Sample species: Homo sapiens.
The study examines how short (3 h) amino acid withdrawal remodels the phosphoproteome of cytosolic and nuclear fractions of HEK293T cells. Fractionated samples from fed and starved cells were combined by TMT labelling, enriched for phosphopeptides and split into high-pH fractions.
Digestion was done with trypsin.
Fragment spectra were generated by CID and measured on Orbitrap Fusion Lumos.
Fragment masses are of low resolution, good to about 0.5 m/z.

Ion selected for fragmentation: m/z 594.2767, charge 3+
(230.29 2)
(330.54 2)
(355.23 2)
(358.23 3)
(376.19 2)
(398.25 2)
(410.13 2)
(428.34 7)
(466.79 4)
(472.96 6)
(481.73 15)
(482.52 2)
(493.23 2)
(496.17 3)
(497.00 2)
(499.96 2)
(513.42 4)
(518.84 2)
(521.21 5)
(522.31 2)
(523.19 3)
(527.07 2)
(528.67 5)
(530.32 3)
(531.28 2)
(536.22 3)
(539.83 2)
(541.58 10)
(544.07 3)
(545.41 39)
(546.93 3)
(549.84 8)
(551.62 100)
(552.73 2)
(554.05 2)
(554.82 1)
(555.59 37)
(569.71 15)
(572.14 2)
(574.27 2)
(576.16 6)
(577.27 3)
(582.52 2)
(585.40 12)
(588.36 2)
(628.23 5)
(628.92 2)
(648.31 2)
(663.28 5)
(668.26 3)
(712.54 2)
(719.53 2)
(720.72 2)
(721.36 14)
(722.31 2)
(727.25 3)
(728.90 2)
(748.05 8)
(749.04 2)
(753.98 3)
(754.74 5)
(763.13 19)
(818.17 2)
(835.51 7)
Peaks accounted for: b1+ (358.23), y4-H3PO4+ (428.34), y8-H3PO4++ (481.73), b2+ (521.21), b2+ 13C (522.31), b7-H2O++ (541.58), y11-H3PO4++ (663.28), b4+ (721.36), b4+ 13C (722.31), b5+ (835.51)
Top candidate: (tmt)-QYAENYTRPSS(ph)R 0.55 / (tmt)-QYAENYTRPS(ph)SR 0.35 / (tmt)-QYAENYT(ph)RPSSR 0.10
The fragments leave the site open.
Protein's organism: Homo sapiens